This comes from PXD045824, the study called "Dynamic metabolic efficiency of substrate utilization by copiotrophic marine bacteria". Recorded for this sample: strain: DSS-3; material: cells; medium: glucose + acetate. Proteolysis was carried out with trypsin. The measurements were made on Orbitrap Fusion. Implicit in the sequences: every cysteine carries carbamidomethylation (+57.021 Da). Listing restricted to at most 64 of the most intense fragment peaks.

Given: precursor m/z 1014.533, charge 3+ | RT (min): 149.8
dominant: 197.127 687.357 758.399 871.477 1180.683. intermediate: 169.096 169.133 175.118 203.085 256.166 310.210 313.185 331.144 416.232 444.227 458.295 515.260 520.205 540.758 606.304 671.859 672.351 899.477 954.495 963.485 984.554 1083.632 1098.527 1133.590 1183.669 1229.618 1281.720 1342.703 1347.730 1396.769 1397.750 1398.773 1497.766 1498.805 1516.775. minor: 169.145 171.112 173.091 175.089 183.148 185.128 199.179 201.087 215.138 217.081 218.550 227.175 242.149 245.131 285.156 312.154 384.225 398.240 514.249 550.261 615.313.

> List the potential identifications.
MAAGLANDLASTLLMATDTPVLIAPAMNVR (confidence 99%)

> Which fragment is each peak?
internal AP 169.10, internal PV-CO 169.13, internal GL 171.11, internal AT 173.09, a2 175.09, y1 175.12, internal LA 185.13, internal PV 197.13, internal LL-CO 199.18, b2 203.09, internal TL 215.14, internal TD 217.08, internal LL 227.18, internal AGL 242.15, internal LM 245.13, internal PVL 310.21, internal AAGL 313.19, b4 331.14, a5 416.23, b5 444.23, b6 515.26, y6 687.36, y7 758.40, y8 871.48, y9 984.55, y10 1083.63, b12-H2O 1098.53, y11 1180.68, b13 1229.62, y12 1281.72, b14 1342.70, y26-NH3++ 1347.73, y13 1396.77

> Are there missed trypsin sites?
The peptide contains none.

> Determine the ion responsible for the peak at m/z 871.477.
m/z: 871.477 | Ion: y8 | Description: the last 8 residues (IAPAMNVR), charge 1+